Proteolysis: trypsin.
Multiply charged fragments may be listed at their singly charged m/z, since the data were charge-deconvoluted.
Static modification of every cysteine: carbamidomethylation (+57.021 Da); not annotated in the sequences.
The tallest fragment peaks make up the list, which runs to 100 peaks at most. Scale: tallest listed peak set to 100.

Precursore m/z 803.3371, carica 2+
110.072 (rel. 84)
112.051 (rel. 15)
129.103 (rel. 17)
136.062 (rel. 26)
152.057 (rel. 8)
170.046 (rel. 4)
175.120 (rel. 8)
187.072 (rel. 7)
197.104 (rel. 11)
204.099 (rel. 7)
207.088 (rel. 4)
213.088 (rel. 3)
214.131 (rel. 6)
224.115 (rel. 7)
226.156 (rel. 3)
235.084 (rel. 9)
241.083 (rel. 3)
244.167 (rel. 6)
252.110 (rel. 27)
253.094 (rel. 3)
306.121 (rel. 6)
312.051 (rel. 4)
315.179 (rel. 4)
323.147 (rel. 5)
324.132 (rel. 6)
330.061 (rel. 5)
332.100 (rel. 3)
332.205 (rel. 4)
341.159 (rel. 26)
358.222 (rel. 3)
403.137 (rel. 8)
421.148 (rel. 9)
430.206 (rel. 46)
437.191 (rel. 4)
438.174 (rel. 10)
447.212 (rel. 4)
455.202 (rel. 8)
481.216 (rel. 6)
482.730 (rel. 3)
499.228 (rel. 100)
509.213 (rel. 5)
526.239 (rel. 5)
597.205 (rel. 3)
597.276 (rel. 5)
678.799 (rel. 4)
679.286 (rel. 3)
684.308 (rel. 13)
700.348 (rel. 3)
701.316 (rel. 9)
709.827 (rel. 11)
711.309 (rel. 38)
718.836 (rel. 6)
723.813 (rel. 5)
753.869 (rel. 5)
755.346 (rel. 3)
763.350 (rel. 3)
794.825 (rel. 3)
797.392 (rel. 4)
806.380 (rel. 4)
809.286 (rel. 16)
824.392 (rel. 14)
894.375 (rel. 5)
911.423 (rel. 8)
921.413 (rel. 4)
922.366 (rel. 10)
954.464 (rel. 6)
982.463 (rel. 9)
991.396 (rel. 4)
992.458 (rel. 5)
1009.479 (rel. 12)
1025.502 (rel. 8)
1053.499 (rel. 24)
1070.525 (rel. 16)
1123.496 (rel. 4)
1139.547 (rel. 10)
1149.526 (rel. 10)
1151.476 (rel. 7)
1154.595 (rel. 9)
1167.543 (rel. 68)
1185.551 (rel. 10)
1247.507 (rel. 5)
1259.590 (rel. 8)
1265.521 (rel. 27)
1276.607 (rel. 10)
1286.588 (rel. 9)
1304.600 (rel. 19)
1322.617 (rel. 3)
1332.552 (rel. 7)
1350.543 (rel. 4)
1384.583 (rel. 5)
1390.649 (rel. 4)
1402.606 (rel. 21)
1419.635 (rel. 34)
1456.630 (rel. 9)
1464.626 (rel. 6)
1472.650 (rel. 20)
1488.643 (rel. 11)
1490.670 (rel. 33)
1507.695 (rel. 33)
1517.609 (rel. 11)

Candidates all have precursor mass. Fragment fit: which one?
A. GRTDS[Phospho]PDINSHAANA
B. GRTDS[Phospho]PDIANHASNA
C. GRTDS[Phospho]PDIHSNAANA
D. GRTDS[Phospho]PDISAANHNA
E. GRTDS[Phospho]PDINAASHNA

Best fit: D
b and y ions matched to peaks: 10 for A, 11 for B, 10 for C, 16 for D and 13 for E.

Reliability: 99%
What each peak is: {"110.07": "imm. H", "187.07": "y2-NH3+", "197.10": "b2-NH3+", "204.10": "y2+", "213.09": "int(PD)", "214.13": "b2+", "224.12": "int(NH-CO)", "252.11": "int(NH)", "315.18": "b3+", "323.15": "y3-H2O+", "324.13": "y3-NH3+", "341.16": "y3+", "430.21": "b4+", "437.19": "y4-H2O+", "438.17": "y4-NH3+", "455.20": "y4+", "499.23": "b5-H3PO4+", "509.21": "y5-NH3+", "526.24": "y5+", "597.21": "b5+", "597.28": "y6+", "684.31": "y7+", "709.83": "b14-H3PO4++", "711.31": "b7-H3PO4+", "794.83": "precursor-NH3++", "797.39": "y8+", "809.29": "b7+", "824.39": "b8-H3PO4+", "894.38": "a8+", "911.42": "b9-H3PO4+", "922.37": "b8+", "982.46": "b10-H3PO4+", "991.40": "b9-H2O+", "1009.48": "y10+", "1053.50": "b11-H3PO4+", "1151.48": "b11+", "1167.54": "b12-H3PO4+", "1247.51": "b12-H2O+", "1265.52": "b12+", "1304.60": "b13-H3PO4+"}